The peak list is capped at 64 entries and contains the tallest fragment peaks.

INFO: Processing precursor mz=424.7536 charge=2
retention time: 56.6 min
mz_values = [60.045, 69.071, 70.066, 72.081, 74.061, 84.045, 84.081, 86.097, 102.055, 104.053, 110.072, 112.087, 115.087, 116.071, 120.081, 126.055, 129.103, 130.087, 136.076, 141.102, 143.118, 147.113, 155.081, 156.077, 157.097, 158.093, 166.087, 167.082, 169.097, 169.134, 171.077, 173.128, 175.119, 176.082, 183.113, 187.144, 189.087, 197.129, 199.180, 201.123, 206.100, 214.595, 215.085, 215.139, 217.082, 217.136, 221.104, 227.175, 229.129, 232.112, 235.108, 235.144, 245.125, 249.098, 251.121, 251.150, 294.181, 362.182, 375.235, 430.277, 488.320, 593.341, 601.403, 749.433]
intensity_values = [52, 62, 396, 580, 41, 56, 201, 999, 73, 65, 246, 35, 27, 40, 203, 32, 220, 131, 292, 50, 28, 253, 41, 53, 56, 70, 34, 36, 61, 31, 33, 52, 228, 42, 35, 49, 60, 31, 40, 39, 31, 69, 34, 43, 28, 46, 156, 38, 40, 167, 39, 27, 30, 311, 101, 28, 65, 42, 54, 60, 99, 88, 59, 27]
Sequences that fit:
1. VGVYAIAR, very strong, 99%
PTMs: none; Calculated mass: 847.4916 Da; Precursor mass error: +1.2 ppm; Matched intensity: 40%; Bonds covered: 5 of 7; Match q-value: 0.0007
Ions assigned:
m/z 175.12: y1
m/z 430.28: y4
m/z 593.34: y5
m/z 749.43: y7
m/z 157.10: b2
m/z 158.09: y1-NH3
m/z 229.13: y2-NH3
m/z 129.10: a2
m/z 72.08: imm V
m/z 86.10: imm L/I
m/z 112.09: imm R-NH3
m/z 136.08: imm Y

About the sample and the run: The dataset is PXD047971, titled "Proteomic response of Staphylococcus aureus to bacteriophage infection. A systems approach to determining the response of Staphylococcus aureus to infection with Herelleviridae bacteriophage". The sample is from Staphylococcus aureus. The sample: strain: SA191REV (sequence type 239); material: cells; medium: LB. Protein digestion was performed with trypsin. Data acquired on Q Exactive HF.